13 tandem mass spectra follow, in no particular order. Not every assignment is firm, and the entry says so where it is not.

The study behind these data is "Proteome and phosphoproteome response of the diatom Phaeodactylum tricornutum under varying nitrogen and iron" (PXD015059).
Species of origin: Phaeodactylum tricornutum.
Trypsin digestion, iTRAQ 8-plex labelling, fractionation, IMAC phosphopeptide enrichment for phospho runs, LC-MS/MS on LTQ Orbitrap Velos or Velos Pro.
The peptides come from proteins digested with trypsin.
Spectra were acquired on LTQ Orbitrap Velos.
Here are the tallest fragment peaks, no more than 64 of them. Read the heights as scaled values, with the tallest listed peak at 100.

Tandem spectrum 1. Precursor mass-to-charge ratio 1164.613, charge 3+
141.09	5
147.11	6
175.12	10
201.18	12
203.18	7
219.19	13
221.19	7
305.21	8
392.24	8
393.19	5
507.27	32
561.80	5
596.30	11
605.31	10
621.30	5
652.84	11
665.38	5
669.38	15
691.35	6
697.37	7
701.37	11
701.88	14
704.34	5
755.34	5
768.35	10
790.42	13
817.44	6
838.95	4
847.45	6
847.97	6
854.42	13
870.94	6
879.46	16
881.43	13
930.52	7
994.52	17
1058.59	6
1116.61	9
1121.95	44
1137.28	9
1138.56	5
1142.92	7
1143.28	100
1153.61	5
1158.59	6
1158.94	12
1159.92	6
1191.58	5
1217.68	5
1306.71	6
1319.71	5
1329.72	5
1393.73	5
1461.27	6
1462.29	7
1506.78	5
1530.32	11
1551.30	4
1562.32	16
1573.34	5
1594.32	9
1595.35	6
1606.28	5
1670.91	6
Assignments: y1 +R = 175.12, y3 +AM[Oxidation] = 393.19, y6 +NTF = 755.34, y7 +V = 854.42, y9²⁺ +K[iTRAQ8plex]D = 701.37, y12²⁺ +QLD = 879.46, b1 +[iTRAQ8plex]-S = 392.24, b2 +D = 507.27, b3 +N = 621.30, b4 +M[Oxidation] = 768.35, b5 +I = 881.43, b6 +I = 994.52, b10 = 1393.73, b18²⁺ = 1319.71, y6-CH4SO = 691.35, y7-CH4SO = 790.42, y9-CH4SO²⁺ = 669.38, y12-NH3²⁺ = 870.94, b6-CH4SO = 930.52, b8-H2O = 1191.58, b10-CH4SO = 1329.72, b13-CH4SO = 1670.91, p-CH4SO³⁺ = 1143.28, p-NH3³⁺ = 1158.94, whole tag = 305.21, y9²⁺ isotope = 701.88
Candidate peptides:
- [iTRAQ8plex]-SDNM[Oxidation]IIQSIALLDQLDK[iTRAQ8plex]DVNTFAM[Oxidation]R (near certain, 99%)
Mods: an iTRAQ 8-plex tag on the N-terminus, oxidation on M4, an iTRAQ 8-plex tag on K17 and oxidation on M24 | Protein: Nucleolar protein 56 (PTTT1_LOCUS44610, A0A8J9TDF4) | Residues: 172-196 | Protein's organism: Phaeodactylum tricornutum | Stretches of unproven order: Q7-A10, L11-D13, Q14-D16, K17-D18, N20-F22, A23-M24

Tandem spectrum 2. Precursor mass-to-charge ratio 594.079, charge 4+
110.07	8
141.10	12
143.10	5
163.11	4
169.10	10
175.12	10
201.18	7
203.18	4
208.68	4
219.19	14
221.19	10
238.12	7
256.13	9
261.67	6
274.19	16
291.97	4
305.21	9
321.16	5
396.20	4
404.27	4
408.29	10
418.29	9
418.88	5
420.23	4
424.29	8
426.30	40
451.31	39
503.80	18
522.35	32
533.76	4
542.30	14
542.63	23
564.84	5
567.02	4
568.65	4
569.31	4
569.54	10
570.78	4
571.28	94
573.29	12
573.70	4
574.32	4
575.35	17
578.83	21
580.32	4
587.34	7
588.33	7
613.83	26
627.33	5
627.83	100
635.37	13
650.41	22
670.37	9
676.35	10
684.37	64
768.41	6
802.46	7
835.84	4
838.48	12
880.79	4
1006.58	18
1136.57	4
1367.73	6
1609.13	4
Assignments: y1 +K[iTRAQ8plex] = 451.31, y2 +A = 522.35, y4 +GA = 650.41, y6 +ST = 838.48, y8 +PA = 1006.58, y8²⁺ = 503.80, b8²⁺ = 571.28, b9²⁺ +L = 627.83, b10 +I = 1367.73, b10²⁺ = 684.37, b12²⁺ +PA = 768.41, b9-H3PO4²⁺ = 578.83, b10-H3PO4²⁺ = 635.37, internal-PA-CO = 141.10, internal-PA = 169.10, internal-PAS-H2O = 238.12, internal-PAS = 256.13
Candidate peptides:
- [iTRAQ8plex]-AGRSS[Phospho]LANLIPASTGAAK[iTRAQ8plex] (toss-up, 60%)
- [iTRAQ8plex]-AGRS[Phospho]SLANLIPASTGAAK[iTRAQ8plex] (long shot, 30%)
The fragments leave the site open.
Protein: Glyceraldehyde-3-phosphate dehydrogenase (GapC2, Q9M7R3) | Residues: 198-215 | Protein's organism: Phaeodactylum tricornutum

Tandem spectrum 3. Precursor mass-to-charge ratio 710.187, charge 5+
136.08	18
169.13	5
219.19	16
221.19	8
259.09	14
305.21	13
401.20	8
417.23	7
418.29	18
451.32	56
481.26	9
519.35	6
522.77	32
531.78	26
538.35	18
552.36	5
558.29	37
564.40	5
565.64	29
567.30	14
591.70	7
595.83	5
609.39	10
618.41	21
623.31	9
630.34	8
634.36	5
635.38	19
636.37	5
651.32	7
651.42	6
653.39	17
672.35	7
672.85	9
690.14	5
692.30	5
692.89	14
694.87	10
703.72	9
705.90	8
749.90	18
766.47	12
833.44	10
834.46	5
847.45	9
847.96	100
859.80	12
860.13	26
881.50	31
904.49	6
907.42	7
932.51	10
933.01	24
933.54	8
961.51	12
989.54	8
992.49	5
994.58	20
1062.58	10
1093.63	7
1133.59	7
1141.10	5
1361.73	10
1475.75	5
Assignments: y5 = 651.32, y9²⁺ = 692.89, y10²⁺ +N = 749.90, y12²⁺ +PV = 847.96, y12³⁺ = 565.64, y13²⁺ +I = 904.49, y14²⁺ +G = 933.01, b1 +[iTRAQ8plex]-L = 418.29, b2 +T = 519.35, b3 +V = 618.41, b6 +LSD = 933.54, b7 +E = 1062.58, imm Y = 136.08, whole tag = 305.21
Candidate peptides:
- [iTRAQ8plex]-LTVLSDEQSEYIGIPVNGPFK[iTRAQ8plex]PDTYR (very likely, 90%)
Mods: an iTRAQ 8-plex tag on the N-terminus and an iTRAQ 8-plex tag on K21 | Protein: Adenosylhomocysteinase (PHATRDRAFT_18319, B7FT14) | Residues: 455-480 | Protein's organism: Phaeodactylum tricornutum | Stretches of unproven order: L4-D6, Q8-I12, P15-V16, G18-K21, P22-R26

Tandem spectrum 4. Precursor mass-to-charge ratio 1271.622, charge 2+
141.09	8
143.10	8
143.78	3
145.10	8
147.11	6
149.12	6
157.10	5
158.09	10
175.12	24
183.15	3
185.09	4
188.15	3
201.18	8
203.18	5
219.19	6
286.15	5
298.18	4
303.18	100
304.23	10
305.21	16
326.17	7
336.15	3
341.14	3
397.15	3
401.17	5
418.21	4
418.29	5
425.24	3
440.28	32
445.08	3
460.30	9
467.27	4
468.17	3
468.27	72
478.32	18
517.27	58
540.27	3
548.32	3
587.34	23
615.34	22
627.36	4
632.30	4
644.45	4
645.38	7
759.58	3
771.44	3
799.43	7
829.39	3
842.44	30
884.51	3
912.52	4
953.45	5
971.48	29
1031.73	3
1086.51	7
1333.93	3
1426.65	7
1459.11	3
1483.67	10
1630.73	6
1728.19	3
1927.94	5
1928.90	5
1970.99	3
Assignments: y1 +R = 175.12, y3 +GA = 303.18, y4 +D = 418.21, y5 +V = 517.27, y6 +D = 632.30, y8 +PL = 842.44, y9 +E = 971.48, y10 +D = 1086.51, y13 +PNE = 1426.65, y14 +G = 1483.67, y15 +F = 1630.73, b1 +[iTRAQ8plex]-Y = 468.27, b2 +F = 615.34, b4 +PS = 799.43, b5 +I = 912.52, y1-NH3 = 158.09, y3-NH3 = 286.15, y4-NH3 = 401.17, a1 = 440.28, a2 = 587.34, a4 = 771.44, a5 = 884.51, internal-PS-CO = 157.10, internal-PS = 185.09, internal-PSI = 298.18, internal-PLD = 326.17, internal-PLDV = 425.24, internal-PLDVD = 540.27
Candidate peptides:
- [iTRAQ8plex]-YFPSIFGPNEDEPLDVDGAR (near certain, 99%)
Mods: an iTRAQ 8-plex tag on the N-terminus | Protein: 5-oxoprolinase (PTTT1_LOCUS31126, A0A8J9SC64) | Residues: 417-436 | Protein's organism: Phaeodactylum tricornutum | Stretches of unproven order: P3-S4, P8-E10, P13-L14, G18-A19

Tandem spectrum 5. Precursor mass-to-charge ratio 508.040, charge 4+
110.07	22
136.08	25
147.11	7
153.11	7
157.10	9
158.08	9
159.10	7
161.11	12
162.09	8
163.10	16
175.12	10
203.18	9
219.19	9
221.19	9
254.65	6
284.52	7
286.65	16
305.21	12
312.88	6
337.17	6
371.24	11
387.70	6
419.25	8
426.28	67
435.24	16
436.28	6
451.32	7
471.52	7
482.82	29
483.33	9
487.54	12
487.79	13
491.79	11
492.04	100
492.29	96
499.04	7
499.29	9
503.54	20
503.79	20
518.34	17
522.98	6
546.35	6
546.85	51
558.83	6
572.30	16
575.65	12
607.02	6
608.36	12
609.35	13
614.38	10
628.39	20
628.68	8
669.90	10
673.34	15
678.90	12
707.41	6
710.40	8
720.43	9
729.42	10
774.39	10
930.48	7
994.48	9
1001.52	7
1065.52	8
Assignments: y1 +R = 175.12, y3 +LM[Oxidation] = 435.24, y4 +H = 572.30, y4²⁺ = 286.65, y5 +T = 673.34, y5²⁺ = 337.17, y6 +T = 774.39, y6²⁺ = 387.70, y8 +GY = 994.48, y9 +A = 1065.52, b1 +[iTRAQ8plex]-N = 419.25, b2²⁺ +K[iTRAQ8plex] = 426.28, b3²⁺ +I = 482.82, b4²⁺ +A = 518.34, b5²⁺ +G = 546.85, b6²⁺ +Y = 628.39, b7²⁺ +T = 678.90, b8²⁺ +T = 729.42, y3-CH4SO = 371.24, y4-CH4SO²⁺ = 254.65, y5-CH4SO = 609.35, y6-CH4SO = 710.40, y8-CH4SO = 930.48, y9-CH4SO = 1001.52, b7-H2O²⁺ = 669.90, b8-H2O²⁺ = 720.43, p-CH4SO⁴⁺ = 492.04, p-H2O⁴⁺ = 503.54, p-NH3⁴⁺ = 503.79, imm H = 110.07, imm Y = 136.08, p-CH4SO⁴⁺ isotope = 492.29
Candidate peptides:
- [iTRAQ8plex]-NK[iTRAQ8plex]IAGYTTHLM[Oxidation]R (near certain, 99%)
Mods: an iTRAQ 8-plex tag on the N-terminus, an iTRAQ 8-plex tag on K2 and oxidation on M11 | Protein: 40S ribosomal protein S17 (PTTT1_LOCUS51607, A0A8J9X8E5) | Residues: 46-57 | Protein's organism: Phaeodactylum tricornutum | Stretches of unproven order: L10-M11

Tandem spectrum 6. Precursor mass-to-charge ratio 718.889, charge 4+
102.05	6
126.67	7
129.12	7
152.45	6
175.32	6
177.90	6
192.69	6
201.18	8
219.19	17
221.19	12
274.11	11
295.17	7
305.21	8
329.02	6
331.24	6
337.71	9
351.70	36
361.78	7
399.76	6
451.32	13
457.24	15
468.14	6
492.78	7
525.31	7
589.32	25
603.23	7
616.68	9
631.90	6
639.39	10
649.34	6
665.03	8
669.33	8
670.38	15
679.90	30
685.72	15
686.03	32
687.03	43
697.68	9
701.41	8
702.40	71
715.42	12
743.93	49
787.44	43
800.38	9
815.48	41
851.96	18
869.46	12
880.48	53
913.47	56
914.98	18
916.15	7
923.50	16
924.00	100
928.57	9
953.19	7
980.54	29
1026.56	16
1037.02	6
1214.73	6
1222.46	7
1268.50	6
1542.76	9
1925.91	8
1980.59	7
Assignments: y1 +K[iTRAQ8plex] = 451.32, y3 +ST = 639.39, y7²⁺ = 679.90, y8²⁺ +A = 715.42, y9²⁺ +G = 743.93, y10²⁺ +S = 787.44, y10³⁺ = 525.31, y11²⁺ +E = 851.96, y12²⁺ +G = 880.48, y13²⁺ +S = 924.00, y14²⁺ +I = 980.54, b4 = 800.38, b5 +L = 913.47, b6 +I = 1026.56, y13-H2O²⁺ = 914.98, b3-H3PO4 = 589.32, b4-H3PO4 = 702.40, b5-H3PO4 = 815.48, b6-H3PO4 = 928.57, imm E = 102.05
Candidate peptides:
- [iTRAQ8plex]-SQS[Phospho]ILISGESGAGK[iTRAQ8plex]TESTK[iTRAQ8plex] (toss-up, 50%)
- [iTRAQ8plex]-S[Phospho]QSILISGESGAGK[iTRAQ8plex]TESTK[iTRAQ8plex] (toss-up, 50%)
The fragments leave the site open.
Protein: Myosin D (C6JVY6) | Residues: 173-191 | Protein's organism: Phaeodactylum tricornutum

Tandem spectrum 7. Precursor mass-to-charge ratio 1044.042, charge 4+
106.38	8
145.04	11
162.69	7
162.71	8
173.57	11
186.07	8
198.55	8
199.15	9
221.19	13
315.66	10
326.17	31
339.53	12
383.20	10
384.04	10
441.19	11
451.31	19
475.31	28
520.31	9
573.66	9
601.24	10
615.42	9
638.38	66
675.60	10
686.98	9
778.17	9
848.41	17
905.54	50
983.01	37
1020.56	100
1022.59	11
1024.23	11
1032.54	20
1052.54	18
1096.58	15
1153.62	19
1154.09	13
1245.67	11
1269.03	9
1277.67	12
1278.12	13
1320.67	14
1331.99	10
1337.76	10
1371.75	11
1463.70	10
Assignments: y1 +K[iTRAQ8plex] = 451.31, y12²⁺ = 848.41, y15²⁺ +GIV = 983.01, y16²⁺ +V = 1032.54, y17²⁺ +Q = 1096.58, y21²⁺ = 1320.67, b2 +[iTRAQ8plex]-GI = 475.31, b3 +Y = 638.38, b6 +PAV = 905.54, b7 +D = 1020.56, y24-NH3²⁺ = 1463.70, internal-DPL = 326.17, internal-DPLD = 441.19
Candidate peptides:
- [iTRAQ8plex]-GIYPAVDPLDSTSTM[Oxidation]LQVGIVTEEHYATAENVK[iTRAQ8plex] (very likely, 90%)
Mods: an iTRAQ 8-plex tag on the N-terminus, oxidation on M15 and an iTRAQ 8-plex tag on K33 | Protein: ATP synthase subunit beta, chloroplastic (atpB, A0T0D2) | Residues: 344-376 | Protein's organism: Phaeodactylum tricornutum | Stretches of unproven order: G1-I2, P4-V6, P8-T12, S13-L16, G19-V21, T22-V32

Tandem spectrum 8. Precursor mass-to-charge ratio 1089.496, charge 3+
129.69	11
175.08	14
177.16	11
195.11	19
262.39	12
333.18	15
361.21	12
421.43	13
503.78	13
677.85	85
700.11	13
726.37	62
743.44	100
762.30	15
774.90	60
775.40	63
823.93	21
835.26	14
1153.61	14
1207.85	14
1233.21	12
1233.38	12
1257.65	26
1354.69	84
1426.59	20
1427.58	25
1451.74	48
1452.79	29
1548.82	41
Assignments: y3 +GTR = 333.18, y7 = 743.44, y12 = 1257.65, y13 +P = 1354.69, y13²⁺ = 677.85, y14 +P = 1451.74, y14²⁺ = 726.37, y15²⁺ +P = 774.90, b15-H3PO4 = 1426.59, internal-PP = 195.11, b15-H3PO4 isotope = 1427.58
Candidate peptides:
- [Acetyl]-S[Phospho]NSGASTPHNSSSSTPPPPPPSQSDPLTVGTR (long shot, 15%)
- [Acetyl]-SNSGAST[Phospho]PHNSSSSTPPPPPPSQSDPLTVGTR (long shot, 10%)
- [Acetyl]-SNSGASTPHNSSSST[Phospho]PPPPPPSQSDPLTVGTR (long shot, 5%)
- [Acetyl]-SNSGAS[Phospho]TPHNSSSSTPPPPPPSQSDPLTVGTR (long shot, 5%)
The fragments leave the site open.

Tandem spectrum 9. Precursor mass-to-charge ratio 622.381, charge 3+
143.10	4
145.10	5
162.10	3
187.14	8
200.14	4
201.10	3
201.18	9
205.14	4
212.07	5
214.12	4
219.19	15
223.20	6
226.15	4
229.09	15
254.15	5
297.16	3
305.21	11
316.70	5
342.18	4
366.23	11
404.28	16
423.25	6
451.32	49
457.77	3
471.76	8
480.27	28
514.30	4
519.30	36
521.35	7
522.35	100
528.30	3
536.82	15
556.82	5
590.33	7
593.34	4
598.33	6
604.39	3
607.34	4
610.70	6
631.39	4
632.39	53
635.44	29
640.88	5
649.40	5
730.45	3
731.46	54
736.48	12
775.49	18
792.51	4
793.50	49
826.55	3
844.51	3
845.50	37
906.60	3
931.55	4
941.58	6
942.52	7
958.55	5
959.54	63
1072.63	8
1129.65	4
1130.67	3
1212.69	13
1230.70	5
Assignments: y1 +K[iTRAQ8plex] = 451.32, y2 +A = 522.35, y3 +I = 635.44, y4 +T = 736.48, y5 +G = 793.50, b1 +[iTRAQ8plex]-V = 404.28, b2 +D = 519.30, b3 +L = 632.39, b4 +V = 731.46, b5 +N = 845.50, b6 +N = 959.54, b7 +L = 1072.63, b8 +G = 1129.65, b9 +T = 1230.70, y5-H2O = 775.49, b6-NH3 = 942.52, b9-H2O = 1212.69, a3 = 604.39, a6 = 931.55, internal-NN-CO = 201.10, internal-VN = 214.12, internal-NN = 229.09, internal-NNL = 342.18, whole tag = 305.21
Candidate peptides:
- [iTRAQ8plex]-VDLVNNLGTIAK[iTRAQ8plex] (near certain, 99%)
Mods: an iTRAQ 8-plex tag on the N-terminus and an iTRAQ 8-plex tag on K12 | Protein: Heat shock protein 90 (Q5DK78) | Residues: 66-77 | Protein's organism: Phaeodactylum tricornutum | Stretches of unproven order: none

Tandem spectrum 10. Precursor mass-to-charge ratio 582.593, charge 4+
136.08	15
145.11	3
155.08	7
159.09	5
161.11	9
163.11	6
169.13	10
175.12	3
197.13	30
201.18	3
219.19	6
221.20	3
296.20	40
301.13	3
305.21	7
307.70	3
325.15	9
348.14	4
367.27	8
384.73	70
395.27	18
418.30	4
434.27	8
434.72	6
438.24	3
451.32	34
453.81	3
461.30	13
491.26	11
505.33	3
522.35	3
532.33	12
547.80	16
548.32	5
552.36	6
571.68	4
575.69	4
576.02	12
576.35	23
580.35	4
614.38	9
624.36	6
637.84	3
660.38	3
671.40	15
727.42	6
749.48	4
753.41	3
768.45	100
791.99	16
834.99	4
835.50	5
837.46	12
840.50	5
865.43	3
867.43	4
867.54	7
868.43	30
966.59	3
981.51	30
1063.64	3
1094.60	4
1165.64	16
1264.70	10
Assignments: y1 +K[iTRAQ8plex] = 451.32, y2 +Y = 614.38, y2²⁺ = 307.70, y3 +G = 671.40, y4 +P = 768.45, y4²⁺ = 384.73, y5²⁺ +V = 434.27, y6 +V = 966.59, y7 +P = 1063.64, y7²⁺ = 532.33, b2 +[iTRAQ8plex]-GV = 461.30, b3 +Y = 624.36, b4 +E = 753.41, b5 +D = 868.43, b6 +L = 981.51, b7 +L = 1094.60, b8 +A = 1165.64, b9 +V = 1264.70, internal-PG = 155.08, internal-VP-CO = 169.13, internal-VP = 197.13, internal-VPV = 296.20, internal-VPVV = 395.27, imm Y = 136.08, whole tag = 305.21
Candidate peptides:
- [iTRAQ8plex]-GVYEDLLAVPVVPGYK[iTRAQ8plex] (near certain, 99%)
Mods: an iTRAQ 8-plex tag on the N-terminus and an iTRAQ 8-plex tag on K16 | Protein: proline--tRNA ligase (PTTT1_LOCUS33658, A0A8J9SD22) | Residues: 159-174 | Protein's organism: Phaeodactylum tricornutum | Stretches of unproven order: G1-V2

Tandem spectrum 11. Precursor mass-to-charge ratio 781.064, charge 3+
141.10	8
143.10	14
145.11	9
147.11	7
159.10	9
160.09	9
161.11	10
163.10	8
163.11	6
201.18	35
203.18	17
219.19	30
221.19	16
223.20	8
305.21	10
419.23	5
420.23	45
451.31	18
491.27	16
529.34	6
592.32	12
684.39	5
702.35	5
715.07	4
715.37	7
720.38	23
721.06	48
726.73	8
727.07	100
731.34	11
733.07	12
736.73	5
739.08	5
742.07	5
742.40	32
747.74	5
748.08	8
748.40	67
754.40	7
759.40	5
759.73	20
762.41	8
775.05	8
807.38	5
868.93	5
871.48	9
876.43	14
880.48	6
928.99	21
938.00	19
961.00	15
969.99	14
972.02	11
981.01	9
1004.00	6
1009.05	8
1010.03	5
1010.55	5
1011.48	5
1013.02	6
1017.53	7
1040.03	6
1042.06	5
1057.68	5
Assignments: y1 +K[iTRAQ8plex] = 451.31, y4 +SSK[iTRAQ8plex] = 1057.68, y4²⁺ = 529.34, y6²⁺ +YM[Oxidation] = 684.39, b1 +[iTRAQ8plex]-D = 420.23, b2 +A = 491.27, b3 +T = 592.32, b4 +Q = 720.38, y8-H3PO4²⁺ = 762.41, b6-H3PO4 = 876.43, p-H3PO4³⁺ = 748.40, p-CH4SO³⁺ = 759.73, p-H2O³⁺ = 775.05, internal-M[Oxidation]SSK[iTRAQ8plex] = 754.40, whole tag = 305.21
Candidate peptides:
- [iTRAQ8plex]-DATQSS[Phospho]YM[Oxidation]SSK[iTRAQ8plex]K[iTRAQ8plex] (likely, 70%)
- [iTRAQ8plex]-DATQS[Phospho]SYM[Oxidation]SSK[iTRAQ8plex]K[iTRAQ8plex] (long shot, 25%)
The fragments leave the site open.
Protein: Histidine kinase/HSP90-like ATPase domain-containing protein (PHATRDRAFT_55230, B7GES3) | Residues: 599-610 | Protein's organism: Phaeodactylum tricornutum

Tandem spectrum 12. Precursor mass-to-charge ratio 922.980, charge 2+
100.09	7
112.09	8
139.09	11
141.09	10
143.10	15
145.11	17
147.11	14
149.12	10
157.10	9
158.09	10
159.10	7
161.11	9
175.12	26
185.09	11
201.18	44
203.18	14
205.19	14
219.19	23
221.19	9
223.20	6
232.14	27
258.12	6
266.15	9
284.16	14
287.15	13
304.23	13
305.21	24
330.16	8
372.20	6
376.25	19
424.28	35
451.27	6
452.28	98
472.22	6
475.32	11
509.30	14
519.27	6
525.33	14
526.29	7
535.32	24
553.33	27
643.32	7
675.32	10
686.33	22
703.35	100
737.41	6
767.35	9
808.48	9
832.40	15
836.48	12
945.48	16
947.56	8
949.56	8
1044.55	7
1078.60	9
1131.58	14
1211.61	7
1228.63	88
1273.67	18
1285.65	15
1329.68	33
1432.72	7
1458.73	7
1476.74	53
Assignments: y1 +R = 175.12, y2 +G = 232.14, y7 = 767.35, b1 +[iTRAQ8plex]-F = 452.28, b2 +T = 553.33, b4 +PS = 737.41, b5 +V = 836.48, b6 +I = 949.56, b7 +E = 1078.60, y1-NH3 = 158.09, y4-CH4SO = 372.20, y7-CH4SO = 703.35, y8-CH4SO = 832.40, y9-CH4SO = 945.48, y10-CH4SO = 1044.55, y11-CH4SO = 1131.58, y12-CH4SO = 1228.63, y13-CH4SO = 1329.68, b2-H2O = 535.32, a1 = 424.28, a2 = 525.33, a5 = 808.48, internal-PSV-H2O = 266.15, internal-PSV = 284.16, internal-PSVIE = 526.29, imm R-NH3 = 112.09, whole tag = 305.21
Candidate peptides:
- [iTRAQ8plex]-FTPSVIEPSFGM[Oxidation]GR (near certain, 99%)
Mods: an iTRAQ 8-plex tag on the N-terminus and oxidation on M12 | Protein: glycine--tRNA ligase (PTTT1_LOCUS54083, A0A8J9SY75) | Residues: 410-423 | Protein's organism: Phaeodactylum tricornutum | Stretches of unproven order: P3-S4, P8-M12

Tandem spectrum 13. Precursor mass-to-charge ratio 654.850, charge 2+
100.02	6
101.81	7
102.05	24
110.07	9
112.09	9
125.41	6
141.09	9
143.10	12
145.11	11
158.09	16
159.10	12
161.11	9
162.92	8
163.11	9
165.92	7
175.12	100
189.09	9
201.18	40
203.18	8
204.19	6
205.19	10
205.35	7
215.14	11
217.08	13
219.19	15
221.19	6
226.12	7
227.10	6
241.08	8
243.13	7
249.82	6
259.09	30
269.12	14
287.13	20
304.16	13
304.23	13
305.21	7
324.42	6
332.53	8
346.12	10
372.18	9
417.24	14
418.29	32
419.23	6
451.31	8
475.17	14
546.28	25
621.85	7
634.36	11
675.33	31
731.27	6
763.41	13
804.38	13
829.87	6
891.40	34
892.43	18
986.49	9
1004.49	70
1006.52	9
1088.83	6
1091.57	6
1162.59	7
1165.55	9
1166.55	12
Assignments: y1 +R = 175.12, y2 +E = 304.16, y3 +I = 417.24, y4 +E = 546.28, y5 +E = 675.33, y6 +E = 804.38, y7 +S = 891.40, b1 +[iTRAQ8plex]-L = 418.29, b3 +SE = 634.36, b4 +E = 763.41, y1-NH3 = 158.09, y2-NH3 = 287.13, internal-SEE = 346.12, internal-EEI = 372.18, imm E = 102.05, imm R-NH3 = 112.09, whole tag = 305.21
Candidate peptides:
- [iTRAQ8plex]-LSEEEIER (near certain, 99%)
Mods: an iTRAQ 8-plex tag on the N-terminus | Stretches of unproven order: none